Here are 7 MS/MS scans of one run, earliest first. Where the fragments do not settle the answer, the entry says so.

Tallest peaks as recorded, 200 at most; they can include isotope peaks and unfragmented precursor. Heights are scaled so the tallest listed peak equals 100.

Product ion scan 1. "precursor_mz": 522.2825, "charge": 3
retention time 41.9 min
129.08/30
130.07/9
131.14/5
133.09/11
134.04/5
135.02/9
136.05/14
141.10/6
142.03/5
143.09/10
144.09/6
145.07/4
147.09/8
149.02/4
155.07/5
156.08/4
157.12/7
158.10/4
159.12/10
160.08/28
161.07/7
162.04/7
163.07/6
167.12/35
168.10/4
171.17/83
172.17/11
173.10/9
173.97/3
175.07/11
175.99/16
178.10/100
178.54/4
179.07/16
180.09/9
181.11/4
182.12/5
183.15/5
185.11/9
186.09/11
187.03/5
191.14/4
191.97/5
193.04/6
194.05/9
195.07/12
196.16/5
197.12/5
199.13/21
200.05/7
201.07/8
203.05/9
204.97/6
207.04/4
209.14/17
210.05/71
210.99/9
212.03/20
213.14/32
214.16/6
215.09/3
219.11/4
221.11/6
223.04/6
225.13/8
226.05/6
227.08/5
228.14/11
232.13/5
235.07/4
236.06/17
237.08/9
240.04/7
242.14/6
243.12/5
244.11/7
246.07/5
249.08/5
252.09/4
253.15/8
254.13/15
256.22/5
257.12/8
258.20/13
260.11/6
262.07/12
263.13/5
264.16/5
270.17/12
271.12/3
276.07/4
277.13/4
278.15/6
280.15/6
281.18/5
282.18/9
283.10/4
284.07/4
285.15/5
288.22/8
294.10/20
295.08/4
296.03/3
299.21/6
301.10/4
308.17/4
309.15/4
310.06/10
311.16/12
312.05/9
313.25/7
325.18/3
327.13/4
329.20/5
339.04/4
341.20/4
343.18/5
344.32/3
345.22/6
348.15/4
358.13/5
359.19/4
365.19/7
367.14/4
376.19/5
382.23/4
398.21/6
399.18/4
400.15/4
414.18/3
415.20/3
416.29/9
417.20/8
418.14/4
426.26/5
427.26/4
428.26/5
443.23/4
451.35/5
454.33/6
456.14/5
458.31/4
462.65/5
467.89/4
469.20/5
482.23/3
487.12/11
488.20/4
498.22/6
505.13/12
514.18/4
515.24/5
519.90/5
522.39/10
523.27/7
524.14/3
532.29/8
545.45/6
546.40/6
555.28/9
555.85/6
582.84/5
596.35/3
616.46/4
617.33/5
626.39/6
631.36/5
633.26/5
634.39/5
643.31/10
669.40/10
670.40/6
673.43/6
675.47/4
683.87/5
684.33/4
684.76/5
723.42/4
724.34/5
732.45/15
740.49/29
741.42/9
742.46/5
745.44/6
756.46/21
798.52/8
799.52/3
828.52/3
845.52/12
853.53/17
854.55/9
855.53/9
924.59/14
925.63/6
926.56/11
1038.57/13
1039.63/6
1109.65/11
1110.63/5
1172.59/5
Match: VVTGVANALAHRYH[+57.0215]
Confidence: 0.75
Peak annotations:
136.05 immonium Y
171.17 a2
199.13 b2
213.14 y1
376.19 y2
532.29 y3
555.28 y9^2+
669.40 y4
740.49 y5
741.42 y5 isotope
853.53 y6
854.55 y6 isotope
924.59 y7
925.63 y7 isotope
1038.57 y8
1039.63 y8 isotope
1109.65 y9
1110.63 y9 isotope

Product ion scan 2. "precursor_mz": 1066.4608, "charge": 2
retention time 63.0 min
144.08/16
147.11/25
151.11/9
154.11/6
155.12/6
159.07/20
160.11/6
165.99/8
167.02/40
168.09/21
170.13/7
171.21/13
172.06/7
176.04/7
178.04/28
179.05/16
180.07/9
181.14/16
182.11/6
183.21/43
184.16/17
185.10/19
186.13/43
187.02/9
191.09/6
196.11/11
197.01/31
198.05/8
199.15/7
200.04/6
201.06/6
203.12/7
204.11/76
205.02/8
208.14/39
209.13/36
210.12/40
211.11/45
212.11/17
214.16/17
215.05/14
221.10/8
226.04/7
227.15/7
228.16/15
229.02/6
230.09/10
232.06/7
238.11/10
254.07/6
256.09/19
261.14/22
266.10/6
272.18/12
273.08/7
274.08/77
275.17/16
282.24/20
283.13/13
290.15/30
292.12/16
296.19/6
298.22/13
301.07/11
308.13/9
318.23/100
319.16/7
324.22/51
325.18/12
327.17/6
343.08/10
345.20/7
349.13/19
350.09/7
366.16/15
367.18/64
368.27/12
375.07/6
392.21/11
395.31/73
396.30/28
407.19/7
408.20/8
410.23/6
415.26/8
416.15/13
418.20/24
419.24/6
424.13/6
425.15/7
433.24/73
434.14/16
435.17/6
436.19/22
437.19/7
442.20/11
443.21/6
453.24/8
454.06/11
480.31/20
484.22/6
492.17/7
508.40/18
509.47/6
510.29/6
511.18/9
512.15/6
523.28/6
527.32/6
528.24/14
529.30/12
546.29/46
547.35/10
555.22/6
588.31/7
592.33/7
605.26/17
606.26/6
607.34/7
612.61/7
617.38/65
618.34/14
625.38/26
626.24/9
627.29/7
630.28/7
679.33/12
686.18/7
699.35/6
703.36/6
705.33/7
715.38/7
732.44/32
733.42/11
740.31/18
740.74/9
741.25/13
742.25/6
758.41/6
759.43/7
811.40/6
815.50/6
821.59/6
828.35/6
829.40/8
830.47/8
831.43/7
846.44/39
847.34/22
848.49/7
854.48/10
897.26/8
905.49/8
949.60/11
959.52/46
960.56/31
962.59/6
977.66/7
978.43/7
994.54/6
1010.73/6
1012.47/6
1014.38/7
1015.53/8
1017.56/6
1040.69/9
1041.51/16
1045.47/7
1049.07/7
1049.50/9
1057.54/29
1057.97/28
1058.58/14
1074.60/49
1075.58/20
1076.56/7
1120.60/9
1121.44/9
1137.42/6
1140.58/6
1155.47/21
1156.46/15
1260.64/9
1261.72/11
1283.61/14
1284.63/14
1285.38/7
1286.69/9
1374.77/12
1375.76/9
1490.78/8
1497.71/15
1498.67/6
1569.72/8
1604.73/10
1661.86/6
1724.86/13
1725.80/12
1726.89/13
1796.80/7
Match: QPGTSGN[+0.9840]DNWDLNDALDGGGK
Confidence: 0.90
Modifications: deamidation on N7
Formula: C87H130N26O37
Calculated mass: 2130.9090 Da
Stretches of unproven order: Q1-G3, T4-S5, N7-D8
Peak annotations:
147.11 y1
159.07 immonium W
186.13 y2-H2O
204.11 y2
208.14 b2-H2O
261.14 y3
266.10 b3-NH3
283.13 b3
318.23 y4
366.16 b4-H2O
367.18 b4-NH3
368.27 b4-NH3 isotope
415.26 y5-H2O
433.24 y5
434.14 y5 isotope
453.24 b5-H2O
480.31 y10^2+
511.18 b6-NH3
528.24 b6
546.29 y6
547.35 y6 isotope
617.38 y7
618.34 y7 isotope
625.38 b7-H2O
715.38 y8-NH3
732.44 y8
733.42 y8 isotope
740.31 b8-H2O
758.41 b8
828.35 y9-H2O
829.40 y9-NH3
846.44 y9
847.34 y9 isotope
959.52 y10
960.56 y10 isotope
1041.51 b10-NH3
1074.60 y11
1075.58 y11 isotope
1155.47 b11-H2O
1260.64 y12
1286.69 b12
1374.77 y13
1375.76 y13 isotope
1497.71 b14-H2O
1569.72 b15-NH3
1604.73 y15
1661.86 y16
1796.80 b17-H2O

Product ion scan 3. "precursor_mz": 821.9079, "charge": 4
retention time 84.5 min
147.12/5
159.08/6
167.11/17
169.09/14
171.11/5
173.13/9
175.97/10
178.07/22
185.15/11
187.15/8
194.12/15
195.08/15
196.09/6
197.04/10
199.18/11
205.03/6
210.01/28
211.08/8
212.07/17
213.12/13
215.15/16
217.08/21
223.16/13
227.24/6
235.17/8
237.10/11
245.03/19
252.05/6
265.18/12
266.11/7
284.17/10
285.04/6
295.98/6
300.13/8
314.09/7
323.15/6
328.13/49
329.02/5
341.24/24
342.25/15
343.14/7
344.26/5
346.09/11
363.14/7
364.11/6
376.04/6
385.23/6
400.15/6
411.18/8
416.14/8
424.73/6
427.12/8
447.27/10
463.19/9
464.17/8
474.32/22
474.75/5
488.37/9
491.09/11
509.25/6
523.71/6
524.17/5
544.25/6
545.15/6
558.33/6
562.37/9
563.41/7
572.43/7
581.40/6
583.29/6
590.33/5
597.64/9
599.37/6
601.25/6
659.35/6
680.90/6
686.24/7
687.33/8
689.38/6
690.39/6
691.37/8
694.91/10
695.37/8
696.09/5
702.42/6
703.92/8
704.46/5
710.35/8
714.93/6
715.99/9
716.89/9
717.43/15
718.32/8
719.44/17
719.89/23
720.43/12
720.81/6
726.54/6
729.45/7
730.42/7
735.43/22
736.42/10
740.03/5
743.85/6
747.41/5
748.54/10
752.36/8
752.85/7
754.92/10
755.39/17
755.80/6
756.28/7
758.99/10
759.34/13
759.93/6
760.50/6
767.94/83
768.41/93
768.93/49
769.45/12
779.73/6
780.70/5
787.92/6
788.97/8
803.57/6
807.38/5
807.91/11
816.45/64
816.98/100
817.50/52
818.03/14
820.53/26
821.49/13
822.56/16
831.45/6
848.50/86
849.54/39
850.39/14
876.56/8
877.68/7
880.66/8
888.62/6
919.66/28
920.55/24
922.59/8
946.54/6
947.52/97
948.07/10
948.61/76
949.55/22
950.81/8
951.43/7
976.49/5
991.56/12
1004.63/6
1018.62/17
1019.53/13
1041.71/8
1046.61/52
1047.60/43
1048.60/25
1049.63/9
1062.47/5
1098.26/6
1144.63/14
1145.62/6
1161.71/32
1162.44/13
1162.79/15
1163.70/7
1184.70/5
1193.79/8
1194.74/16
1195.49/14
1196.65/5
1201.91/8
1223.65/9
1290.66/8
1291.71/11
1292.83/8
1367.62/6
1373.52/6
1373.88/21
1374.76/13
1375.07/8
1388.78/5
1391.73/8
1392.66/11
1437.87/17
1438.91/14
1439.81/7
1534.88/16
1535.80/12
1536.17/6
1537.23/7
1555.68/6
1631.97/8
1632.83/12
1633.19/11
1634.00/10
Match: RPC[+57.0215]FSSLVVDETYVPPPFSDDKFIFH[+57.0215]K
Confidence: 0.70
Peak annotations:
147.12 y1
341.24 y2
474.32 b8^2+
488.37 y3
544.25 b4-NH3
719.44 y11^2+
735.43 b6
736.42 b6 isotope
748.54 y5
767.94 y12^2+
816.45 y13^2+
831.45 b7-NH3
848.50 b7
849.54 b7 isotope
876.56 y6
947.52 b8 or y15^2+
991.56 y7
1018.62 a9
1046.61 b9 or b18^2+
1144.63 b10-NH3
1145.62 b10-NH3 isotope
1161.71 b10
1290.66 b11
1391.73 b12
1437.87 y11
1438.91 y11 isotope
1534.88 y12
1535.80 y12 isotope
1631.97 y13

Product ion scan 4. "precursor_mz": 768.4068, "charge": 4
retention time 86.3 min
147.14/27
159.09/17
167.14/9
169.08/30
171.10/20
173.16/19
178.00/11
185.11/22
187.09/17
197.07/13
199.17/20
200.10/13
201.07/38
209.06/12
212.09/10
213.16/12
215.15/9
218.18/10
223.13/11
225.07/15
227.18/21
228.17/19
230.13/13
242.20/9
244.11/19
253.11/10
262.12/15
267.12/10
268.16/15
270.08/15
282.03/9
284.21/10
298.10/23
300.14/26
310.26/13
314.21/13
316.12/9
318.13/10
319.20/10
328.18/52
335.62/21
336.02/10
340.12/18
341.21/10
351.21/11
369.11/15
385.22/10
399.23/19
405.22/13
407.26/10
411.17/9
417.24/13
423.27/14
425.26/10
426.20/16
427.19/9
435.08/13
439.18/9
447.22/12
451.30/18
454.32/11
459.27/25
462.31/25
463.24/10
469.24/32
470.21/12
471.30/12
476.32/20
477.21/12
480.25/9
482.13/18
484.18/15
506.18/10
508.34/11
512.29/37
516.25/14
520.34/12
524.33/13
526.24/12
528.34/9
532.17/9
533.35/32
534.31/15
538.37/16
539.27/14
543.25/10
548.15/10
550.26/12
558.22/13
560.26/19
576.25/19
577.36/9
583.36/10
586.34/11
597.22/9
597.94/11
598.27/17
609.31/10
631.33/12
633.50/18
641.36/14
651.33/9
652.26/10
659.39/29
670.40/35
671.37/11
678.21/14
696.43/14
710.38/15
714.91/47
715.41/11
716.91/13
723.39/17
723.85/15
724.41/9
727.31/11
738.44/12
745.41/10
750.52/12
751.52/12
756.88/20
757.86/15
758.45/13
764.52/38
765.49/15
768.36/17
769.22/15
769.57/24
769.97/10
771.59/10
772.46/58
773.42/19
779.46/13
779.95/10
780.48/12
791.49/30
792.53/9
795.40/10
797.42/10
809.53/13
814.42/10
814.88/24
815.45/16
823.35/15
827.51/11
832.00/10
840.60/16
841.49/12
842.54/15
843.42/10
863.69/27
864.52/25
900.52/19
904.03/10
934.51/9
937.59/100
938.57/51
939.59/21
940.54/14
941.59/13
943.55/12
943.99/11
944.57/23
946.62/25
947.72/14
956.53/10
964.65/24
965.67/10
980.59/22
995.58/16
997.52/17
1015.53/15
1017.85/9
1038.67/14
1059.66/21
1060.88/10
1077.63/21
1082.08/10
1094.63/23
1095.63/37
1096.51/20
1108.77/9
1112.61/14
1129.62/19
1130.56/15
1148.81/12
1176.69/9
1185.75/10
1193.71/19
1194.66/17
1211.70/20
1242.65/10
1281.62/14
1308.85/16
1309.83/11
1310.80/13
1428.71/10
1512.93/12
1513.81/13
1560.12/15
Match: LLSHSLLVTLAC[+57.0215]HLPN[+0.9840]DFTPAVHASLDK
Confidence: 0.90
Modifications: carbamidomethylation on C12 and deamidation on N16
Formula: C138H220N36O41S
Calculated mass: 3069.5957 Da
Stretches of unproven order: V8-T9, H13-L14, P15-D17, A21-V22, S25-L26
Peak annotations:
147.14 y1
227.18 b2
262.12 y2
314.21 b3
451.30 b4
462.31 y4
463.24 y4 isotope
469.24 y9^2+
533.35 y5
534.31 y5 isotope
538.37 b5
670.40 y6
671.37 y6 isotope
756.88 y14^2+
764.52 b7
765.49 b7 isotope
779.95 b14^2+
840.60 y8
937.59 y9
938.57 y9 isotope
946.62 b9-H2O
947.72 b9-H2O isotope
964.65 b9
965.67 b9 isotope
997.52 y18^2+
1038.67 y10
1077.63 b10
1095.63 y20-H2O^2+
1148.81 b11
1185.75 y11
1308.85 b12
1309.83 b12 isotope
1310.80 y24^2+

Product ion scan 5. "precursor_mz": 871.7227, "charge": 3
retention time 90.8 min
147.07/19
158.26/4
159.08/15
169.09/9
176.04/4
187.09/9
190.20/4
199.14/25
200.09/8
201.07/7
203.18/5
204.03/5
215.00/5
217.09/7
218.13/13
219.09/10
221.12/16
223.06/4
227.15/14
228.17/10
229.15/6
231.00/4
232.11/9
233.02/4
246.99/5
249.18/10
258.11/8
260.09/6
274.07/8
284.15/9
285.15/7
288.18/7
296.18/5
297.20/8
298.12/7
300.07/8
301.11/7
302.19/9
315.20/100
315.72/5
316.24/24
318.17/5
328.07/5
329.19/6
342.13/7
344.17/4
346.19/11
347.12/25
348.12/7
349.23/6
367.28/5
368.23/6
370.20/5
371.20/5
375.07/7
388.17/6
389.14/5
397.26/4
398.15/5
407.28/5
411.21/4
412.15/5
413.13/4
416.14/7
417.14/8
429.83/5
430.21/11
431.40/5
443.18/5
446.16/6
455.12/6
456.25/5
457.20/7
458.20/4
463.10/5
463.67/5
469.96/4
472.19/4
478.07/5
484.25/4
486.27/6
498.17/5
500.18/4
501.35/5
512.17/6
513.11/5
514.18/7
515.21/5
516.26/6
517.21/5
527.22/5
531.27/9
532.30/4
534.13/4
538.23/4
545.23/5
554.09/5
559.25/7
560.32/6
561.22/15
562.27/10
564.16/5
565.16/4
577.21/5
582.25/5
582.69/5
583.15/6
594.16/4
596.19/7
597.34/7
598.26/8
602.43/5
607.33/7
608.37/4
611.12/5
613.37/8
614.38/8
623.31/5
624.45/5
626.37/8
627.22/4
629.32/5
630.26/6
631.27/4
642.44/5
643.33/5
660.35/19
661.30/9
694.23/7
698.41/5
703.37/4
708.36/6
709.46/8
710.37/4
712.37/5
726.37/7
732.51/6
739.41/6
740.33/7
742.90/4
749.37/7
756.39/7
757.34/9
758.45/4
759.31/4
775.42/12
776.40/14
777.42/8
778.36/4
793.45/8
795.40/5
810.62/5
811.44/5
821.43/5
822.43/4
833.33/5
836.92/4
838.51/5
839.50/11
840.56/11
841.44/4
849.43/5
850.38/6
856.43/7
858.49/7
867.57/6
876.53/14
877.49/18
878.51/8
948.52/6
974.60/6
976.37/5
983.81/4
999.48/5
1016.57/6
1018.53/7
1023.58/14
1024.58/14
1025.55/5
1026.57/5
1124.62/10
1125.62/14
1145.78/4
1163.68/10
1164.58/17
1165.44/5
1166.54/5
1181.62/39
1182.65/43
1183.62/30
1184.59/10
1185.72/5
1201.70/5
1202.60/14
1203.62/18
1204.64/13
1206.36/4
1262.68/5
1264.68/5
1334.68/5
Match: LLN[+0.9840]NWDVC[+57.0215]ADMVGTFTDTEDPAK
Confidence: 0.75
Close rivals: LLNN[+0.9840]WDVC[+57.0215]ADMVGTFTDTEDPAK 0.15
Localization is not certain.
Peak annotations for the leading candidate:
147.07 y1
159.08 immonium W
199.14 a2
218.13 y2
227.15 b2
297.20 y3-H2O
315.20 y3
430.21 y4
559.25 y5
660.35 y6
661.30 y6 isotope
757.34 b6 or y7-H2O
775.42 y7
839.50 b7-NH3
856.43 b7
876.53 y8
1016.57 b8
1023.58 y9
1124.62 y10
1164.58 y11-NH3
1165.44 y11-NH3 isotope
1181.62 y11
1202.60 b10

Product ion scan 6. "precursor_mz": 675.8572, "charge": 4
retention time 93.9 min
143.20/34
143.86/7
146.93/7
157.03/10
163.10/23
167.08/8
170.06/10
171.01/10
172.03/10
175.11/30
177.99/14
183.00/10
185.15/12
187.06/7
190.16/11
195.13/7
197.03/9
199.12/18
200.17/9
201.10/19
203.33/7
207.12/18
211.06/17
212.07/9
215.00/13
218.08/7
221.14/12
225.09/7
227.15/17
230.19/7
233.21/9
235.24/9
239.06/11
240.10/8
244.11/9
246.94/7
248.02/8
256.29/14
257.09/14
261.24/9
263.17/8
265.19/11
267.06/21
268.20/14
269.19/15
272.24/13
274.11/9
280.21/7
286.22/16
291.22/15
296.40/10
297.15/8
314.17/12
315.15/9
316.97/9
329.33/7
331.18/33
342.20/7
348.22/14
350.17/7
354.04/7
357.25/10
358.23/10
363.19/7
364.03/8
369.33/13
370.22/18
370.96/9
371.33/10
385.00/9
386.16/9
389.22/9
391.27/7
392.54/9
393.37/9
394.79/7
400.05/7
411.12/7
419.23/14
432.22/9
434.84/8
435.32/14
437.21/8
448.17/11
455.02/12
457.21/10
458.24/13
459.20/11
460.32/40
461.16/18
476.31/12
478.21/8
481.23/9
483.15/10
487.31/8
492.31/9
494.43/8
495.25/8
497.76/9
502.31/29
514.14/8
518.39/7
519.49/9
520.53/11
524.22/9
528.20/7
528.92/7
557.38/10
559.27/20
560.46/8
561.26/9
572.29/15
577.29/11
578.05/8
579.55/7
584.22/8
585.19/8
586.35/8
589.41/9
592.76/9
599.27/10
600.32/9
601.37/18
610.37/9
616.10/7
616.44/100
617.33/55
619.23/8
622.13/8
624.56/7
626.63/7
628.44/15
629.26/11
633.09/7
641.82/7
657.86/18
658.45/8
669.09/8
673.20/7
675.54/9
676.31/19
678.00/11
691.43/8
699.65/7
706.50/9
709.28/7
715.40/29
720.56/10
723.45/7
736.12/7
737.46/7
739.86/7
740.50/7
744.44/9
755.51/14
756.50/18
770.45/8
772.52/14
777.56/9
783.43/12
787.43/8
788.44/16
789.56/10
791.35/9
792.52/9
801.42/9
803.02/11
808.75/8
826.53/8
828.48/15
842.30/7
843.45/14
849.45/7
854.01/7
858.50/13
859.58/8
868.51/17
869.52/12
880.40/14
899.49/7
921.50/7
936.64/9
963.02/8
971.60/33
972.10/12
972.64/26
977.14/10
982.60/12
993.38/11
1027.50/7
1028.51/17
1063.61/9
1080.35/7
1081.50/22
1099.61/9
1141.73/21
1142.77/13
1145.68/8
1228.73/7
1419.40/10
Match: GIQSFLLSIYNEH[+57.0215]GIQQVGVEVGR
Confidence: 0.55
Close rivals: GIQSFLLSIYNE[+57.0215]HGIQQVGVEVGR 0.20
Localization is not certain.
Peak annotations for the leading candidate:
143.20 a2
175.11 y1
331.18 y3
386.16 b4
460.32 y4
559.27 y5
560.46 y5 isotope
616.44 y6
715.40 y7
843.45 y8
971.60 y9
1141.73 y11
1142.77 y11 isotope

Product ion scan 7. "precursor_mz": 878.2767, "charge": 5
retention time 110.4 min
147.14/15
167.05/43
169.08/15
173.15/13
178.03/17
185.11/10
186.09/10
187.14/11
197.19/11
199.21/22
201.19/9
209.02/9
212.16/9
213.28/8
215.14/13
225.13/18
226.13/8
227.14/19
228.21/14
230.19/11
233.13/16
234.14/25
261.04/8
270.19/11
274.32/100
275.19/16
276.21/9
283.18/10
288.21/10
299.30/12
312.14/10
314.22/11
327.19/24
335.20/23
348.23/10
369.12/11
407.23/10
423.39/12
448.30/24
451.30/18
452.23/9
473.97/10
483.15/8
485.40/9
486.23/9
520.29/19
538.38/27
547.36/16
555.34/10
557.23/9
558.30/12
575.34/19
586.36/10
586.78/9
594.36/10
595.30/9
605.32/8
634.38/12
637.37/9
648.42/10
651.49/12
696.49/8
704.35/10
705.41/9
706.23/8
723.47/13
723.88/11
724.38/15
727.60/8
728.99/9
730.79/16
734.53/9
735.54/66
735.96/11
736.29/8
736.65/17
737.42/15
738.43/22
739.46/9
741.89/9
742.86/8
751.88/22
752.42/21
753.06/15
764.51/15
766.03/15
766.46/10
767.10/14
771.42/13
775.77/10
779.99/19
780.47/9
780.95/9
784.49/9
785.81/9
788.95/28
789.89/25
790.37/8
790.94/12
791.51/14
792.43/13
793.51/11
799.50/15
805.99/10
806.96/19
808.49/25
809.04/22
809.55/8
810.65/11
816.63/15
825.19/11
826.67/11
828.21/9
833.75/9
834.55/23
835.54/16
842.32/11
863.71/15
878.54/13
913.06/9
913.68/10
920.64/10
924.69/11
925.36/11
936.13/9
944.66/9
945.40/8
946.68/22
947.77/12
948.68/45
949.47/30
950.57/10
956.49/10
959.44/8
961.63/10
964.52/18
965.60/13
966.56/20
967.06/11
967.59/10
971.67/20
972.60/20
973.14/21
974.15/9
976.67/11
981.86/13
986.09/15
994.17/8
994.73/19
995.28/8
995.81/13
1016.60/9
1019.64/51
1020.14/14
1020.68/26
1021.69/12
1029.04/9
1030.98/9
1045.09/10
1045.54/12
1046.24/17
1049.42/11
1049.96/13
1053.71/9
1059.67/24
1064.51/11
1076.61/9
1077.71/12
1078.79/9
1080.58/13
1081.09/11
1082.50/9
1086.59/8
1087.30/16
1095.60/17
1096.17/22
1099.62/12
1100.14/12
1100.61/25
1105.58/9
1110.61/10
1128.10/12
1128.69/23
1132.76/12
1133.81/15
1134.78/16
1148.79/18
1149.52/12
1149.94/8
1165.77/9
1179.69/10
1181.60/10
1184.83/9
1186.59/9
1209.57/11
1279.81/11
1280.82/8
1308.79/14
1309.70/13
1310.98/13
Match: unassigned

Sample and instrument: Digestion enzyme: trypsin. How were the ions fragmented? By HCD. Fragment masses are of low resolution, good to about 0.5 m/z.